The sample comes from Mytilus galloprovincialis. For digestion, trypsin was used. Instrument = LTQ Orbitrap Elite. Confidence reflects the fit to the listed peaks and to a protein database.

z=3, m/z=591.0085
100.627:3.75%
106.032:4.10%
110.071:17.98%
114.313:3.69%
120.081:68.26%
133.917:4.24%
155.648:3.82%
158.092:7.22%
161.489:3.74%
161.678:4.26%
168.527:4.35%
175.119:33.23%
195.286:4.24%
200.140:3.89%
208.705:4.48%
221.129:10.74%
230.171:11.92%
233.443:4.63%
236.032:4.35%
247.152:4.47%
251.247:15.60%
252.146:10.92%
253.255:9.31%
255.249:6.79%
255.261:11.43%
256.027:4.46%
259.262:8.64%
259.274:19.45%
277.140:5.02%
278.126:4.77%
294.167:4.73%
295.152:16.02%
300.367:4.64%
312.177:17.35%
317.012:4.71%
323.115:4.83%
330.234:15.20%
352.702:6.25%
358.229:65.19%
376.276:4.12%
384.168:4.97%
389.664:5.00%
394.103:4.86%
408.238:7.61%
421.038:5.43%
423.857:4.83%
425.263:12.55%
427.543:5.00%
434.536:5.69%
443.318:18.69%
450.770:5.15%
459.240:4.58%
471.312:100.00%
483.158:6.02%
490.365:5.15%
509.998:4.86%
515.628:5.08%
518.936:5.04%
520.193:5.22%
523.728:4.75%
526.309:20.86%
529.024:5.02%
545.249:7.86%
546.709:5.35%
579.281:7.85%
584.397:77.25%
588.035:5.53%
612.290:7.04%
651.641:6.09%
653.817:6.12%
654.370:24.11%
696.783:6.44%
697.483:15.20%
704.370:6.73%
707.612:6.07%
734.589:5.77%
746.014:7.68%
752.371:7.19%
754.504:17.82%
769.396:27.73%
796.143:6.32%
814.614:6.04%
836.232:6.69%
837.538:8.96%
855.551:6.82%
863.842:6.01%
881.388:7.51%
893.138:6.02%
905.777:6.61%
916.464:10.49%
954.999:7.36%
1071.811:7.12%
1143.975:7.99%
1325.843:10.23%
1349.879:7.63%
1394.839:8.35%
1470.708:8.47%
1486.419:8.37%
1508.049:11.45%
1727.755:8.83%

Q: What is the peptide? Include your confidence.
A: [TMT6plex]-QILLGTFDQTIHR
Certainty: 99%
Close rivals: none in contention

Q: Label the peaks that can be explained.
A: 175.119 y1, 312.177 y2, 425.263 y3, 526.309 y4, 654.370 y5, 769.396 y6, 916.464 y7, 358.229 b1, 471.312 b2, 584.397 b3, 697.483 b4, 754.504 b5, 855.551 b6, 158.092 y1-NH3, 294.167 y2-H2O, 295.152 y2-NH3, 408.238 y3-NH3, 752.371 y6-NH3, 837.538 b6-H2O, 330.234 a1, 443.318 a2, 110.071 immonium H, 120.081 immonium F, 230.171 cleaved tag

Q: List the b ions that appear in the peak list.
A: b1, b2, b3, b4, b5 and b6.

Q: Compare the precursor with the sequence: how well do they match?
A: The error is +2.6 ppm, given a calculated m/z of 591.0070.